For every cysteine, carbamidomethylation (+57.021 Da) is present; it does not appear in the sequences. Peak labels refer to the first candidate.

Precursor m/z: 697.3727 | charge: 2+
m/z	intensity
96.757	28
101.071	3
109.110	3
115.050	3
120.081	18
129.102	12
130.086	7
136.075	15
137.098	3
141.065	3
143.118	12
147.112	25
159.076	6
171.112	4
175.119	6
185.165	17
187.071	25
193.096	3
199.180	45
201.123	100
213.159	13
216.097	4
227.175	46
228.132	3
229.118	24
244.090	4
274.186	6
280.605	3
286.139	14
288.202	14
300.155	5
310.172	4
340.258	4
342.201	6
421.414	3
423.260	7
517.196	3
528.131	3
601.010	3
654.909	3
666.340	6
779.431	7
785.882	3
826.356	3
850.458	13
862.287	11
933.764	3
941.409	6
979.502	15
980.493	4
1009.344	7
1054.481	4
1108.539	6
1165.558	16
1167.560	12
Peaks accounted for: 147.112 is y1, 310.172 is y2, 666.340 is y5, 826.356 is y6, 941.409 is y7, 1054.481 is y8, 1167.560 is y9, 227.175 is b2, 340.258 is b3, 129.102 is y1-H2O, 130.086 is y1-NH3, 199.180 is a2, 342.201 is int(LLD), 136.075 is Y immonium
Peptide: ILLLDCNLEYK, 98%
PTMs: only the fixed ones
Formula: C63H104N14O19S
Monoisotopic mass: 1392.7323 Da
Error: -1.0 ppm
Share of listed intensity explained: 31%
Bonds covered: 7 of 10
Neutral mass: 1392.731 Da
Probably mixed in: DLGEEALNEYLK (2+), giving 229.118 is b2, 286.139 is b3, 423.260 is y3, 779.431 is y6, 850.458 is y7, 979.502 is y8, 1108.539 is y9

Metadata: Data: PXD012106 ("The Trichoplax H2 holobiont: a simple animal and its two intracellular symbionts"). Sampled organism(s): Trichoplax sp. H2. Proteolytic enzyme: trypsin. Instrument: Q Exactive, HCD.